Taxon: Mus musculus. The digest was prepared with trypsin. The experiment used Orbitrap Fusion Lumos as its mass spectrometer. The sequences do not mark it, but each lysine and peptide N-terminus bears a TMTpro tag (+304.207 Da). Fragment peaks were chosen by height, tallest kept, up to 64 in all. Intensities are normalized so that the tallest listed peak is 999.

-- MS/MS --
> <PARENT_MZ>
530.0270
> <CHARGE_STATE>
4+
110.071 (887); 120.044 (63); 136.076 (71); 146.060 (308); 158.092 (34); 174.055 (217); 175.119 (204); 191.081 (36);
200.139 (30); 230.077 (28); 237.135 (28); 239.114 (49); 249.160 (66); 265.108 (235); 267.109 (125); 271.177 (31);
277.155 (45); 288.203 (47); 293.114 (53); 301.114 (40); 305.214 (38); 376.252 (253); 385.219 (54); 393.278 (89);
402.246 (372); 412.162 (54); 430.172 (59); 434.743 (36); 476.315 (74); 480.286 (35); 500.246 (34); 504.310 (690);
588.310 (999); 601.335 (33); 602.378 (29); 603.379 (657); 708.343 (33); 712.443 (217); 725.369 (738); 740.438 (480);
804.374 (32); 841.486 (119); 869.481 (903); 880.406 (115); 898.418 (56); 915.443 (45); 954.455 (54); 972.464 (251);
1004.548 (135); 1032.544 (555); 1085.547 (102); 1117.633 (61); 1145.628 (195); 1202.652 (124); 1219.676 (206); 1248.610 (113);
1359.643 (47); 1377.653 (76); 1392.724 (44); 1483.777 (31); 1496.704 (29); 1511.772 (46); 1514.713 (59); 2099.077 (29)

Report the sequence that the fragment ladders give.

The 4+ precursor ion, m/z 530.0270, has neutral mass 2116.079 Da.

Take water plus a proton (19.018) as the start and read the y series from the C-terminus:
y1 175.119: +156.101 = R
y2 288.203: +113.084 = L/I
y3 402.246: +114.043 = N
y 588.310: +186.064 = a gap that may be W, or A + D, or E + G (this step gives no order)
y 725.369: +137.059 = H
y 915.443: +190.074 = W(+3.99)
y 972.464: +57.021 = G
y 1085.547: +113.083 = L/I
y 1248.610: +163.063 = Y
y 1377.653: +129.043 = E
y 1514.713: +137.060 = H
MH+ minus the last y ion: 602.37 = an unassigned stretch

b ions in order from the N-terminus, measured from a proton (1.007):
b1 376.252: +375.245 = A with the terminal +304.21
b2 504.310: +128.058 = Q
b3 603.379: +99.069 = V
b4 740.438: +137.059 = H
b5 869.481: +129.043 = E
b6 1032.544: +163.063 = Y
b7 1145.628: +113.084 = L/I
b8 1202.652: +57.024 = G
b9 1392.724: +190.072 = W(+3.99)

So far the sequence reads AQVHEYLGW(+3.99)H{186.064}NLR, with masses in place of the unread parts. L is written for L/I.

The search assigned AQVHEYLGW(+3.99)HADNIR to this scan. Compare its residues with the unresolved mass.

AD accounts for the 186.064 gap (calc. 186.064).
Peptide mass: 2116.077 Da (calculated).

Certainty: 90%
Peak identities:
110.071	imm. H
136.076	imm. Y
158.092	y1-NH3
175.119	y1
230.077	int. DN
237.135	int. VH
239.114	int. HE-CO
249.160	int. YL-CO
267.109	int. HE
271.177	y2-NH3
277.155	int. YL
288.203	y2
293.114	int. EY
301.114	int. ADN
305.214	intact tag
376.252	b1
385.219	y3-NH3
402.246	y3
412.162	int. HEY-H2O
430.172	int. HEY
476.315	a2
500.246	y4-NH3
504.310	b2
588.310	y5
603.379	b3
708.343	y6-NH3
712.443	a4
725.369	y6
740.438	b4
841.486	a5
869.481	b5
898.418	y7-NH3
915.443	y7
954.455	y8-H2O
972.464	y8
1004.548	a6
1032.544	b6
1085.547	y9
1117.633	a7
1145.628	b7
1202.652	b8
1248.610	y10
1359.643	y11-H2O
1377.653	y11
1392.724	b9
1496.704	y12-H2O
1511.772	b10-H2O
1514.713	y12